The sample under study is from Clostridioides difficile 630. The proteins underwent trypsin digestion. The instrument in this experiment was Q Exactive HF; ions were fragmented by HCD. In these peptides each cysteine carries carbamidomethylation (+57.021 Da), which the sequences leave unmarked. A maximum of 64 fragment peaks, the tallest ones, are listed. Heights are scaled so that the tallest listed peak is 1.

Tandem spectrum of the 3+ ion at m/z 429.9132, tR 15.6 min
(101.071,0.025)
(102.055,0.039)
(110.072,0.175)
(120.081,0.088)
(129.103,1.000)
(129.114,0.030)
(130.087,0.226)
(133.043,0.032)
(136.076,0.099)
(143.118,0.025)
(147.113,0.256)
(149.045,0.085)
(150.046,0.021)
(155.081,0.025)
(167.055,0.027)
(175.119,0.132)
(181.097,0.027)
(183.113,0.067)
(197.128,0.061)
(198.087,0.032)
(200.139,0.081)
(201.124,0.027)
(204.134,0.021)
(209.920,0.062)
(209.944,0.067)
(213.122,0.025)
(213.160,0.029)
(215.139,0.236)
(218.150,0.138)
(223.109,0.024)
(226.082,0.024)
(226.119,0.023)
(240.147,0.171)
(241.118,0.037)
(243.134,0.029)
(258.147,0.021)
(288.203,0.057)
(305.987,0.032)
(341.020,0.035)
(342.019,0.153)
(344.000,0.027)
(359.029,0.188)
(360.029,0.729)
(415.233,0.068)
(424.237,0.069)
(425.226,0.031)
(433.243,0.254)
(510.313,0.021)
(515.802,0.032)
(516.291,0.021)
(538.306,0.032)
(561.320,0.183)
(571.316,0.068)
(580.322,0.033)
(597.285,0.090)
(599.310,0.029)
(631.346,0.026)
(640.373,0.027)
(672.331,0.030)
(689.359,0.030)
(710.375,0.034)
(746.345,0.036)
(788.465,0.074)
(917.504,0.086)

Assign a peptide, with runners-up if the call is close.
KEIENIKGTGAK
Confidence: confident, 99%

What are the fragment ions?
102.055 [imm. E]; 129.103 [y1-H2O]; 130.087 [y1-NH3]; 147.113 [y1]; 200.139 [y2-H2O]; 201.124 [y2-NH3]; 218.150 [y2]; 241.118 [b2-NH3]; 258.147 [b2]; 415.233 [y5-H2O]; 424.237 [precursor-NH3^3]; 433.243 [y5]; 515.802 [y10^2]; 571.316 [b11^2]; 580.322 [y11^2]; 597.285 [b5-NH3]; 710.375 [b6-NH3]; 788.465 [y8]; 917.504 [y9]

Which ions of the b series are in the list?
b2 and b11.